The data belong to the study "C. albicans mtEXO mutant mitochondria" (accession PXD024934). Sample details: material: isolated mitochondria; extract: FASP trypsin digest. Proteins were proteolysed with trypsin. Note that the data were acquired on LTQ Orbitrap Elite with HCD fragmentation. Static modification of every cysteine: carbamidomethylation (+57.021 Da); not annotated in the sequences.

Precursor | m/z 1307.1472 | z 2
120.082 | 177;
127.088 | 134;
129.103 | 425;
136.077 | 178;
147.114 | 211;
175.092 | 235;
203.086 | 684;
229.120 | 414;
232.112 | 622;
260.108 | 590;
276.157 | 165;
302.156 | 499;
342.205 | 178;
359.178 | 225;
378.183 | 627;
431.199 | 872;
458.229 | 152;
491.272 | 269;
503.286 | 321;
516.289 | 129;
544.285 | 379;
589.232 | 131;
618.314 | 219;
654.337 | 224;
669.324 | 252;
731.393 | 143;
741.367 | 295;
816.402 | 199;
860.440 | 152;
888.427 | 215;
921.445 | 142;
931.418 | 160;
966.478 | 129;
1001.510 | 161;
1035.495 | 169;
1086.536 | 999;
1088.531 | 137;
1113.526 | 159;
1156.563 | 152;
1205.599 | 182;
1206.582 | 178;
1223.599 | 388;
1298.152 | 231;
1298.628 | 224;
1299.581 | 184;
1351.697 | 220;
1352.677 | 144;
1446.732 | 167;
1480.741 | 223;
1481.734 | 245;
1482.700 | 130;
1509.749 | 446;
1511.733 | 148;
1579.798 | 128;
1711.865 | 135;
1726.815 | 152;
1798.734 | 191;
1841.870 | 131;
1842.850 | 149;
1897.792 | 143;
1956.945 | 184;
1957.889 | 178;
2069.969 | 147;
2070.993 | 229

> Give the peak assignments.
y1+ = 147.114, y2+ = 276.157, y4+ = 503.286, y5+ = 618.314, y6+ = 731.393, y7+ = 860.440, y9+ = 1086.536, y10+ = 1223.599, y11+ = 1351.697, y12+ = 1480.741, y13+ = 1579.798, y15++ = 921.445, y16+ = 1956.945, y19++ = 1156.563, b2+ = 203.086, b3+ = 302.156, b4+ = 431.199, b5+ = 544.285, y1-H2O+ = 129.103, y10-H2O+ = 1205.599, y10-NH3+ = 1206.582, b13-H2O+ = 1509.749, a2+ = 175.092, a5+ = 516.289, p-H2O++ = 1298.152, p-NH3++ = 1298.628, internal-VE = 229.120, internal-VEI = 342.205, Imm-F = 120.082, y12+ isotope = 1481.734

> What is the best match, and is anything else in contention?
AMVEILDDFVEKHPEELDNIEK
Confidence: confident

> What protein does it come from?
Uncharacterized protein (CAALFM_C601560WA, Q5A4L1), residues 36 to 57.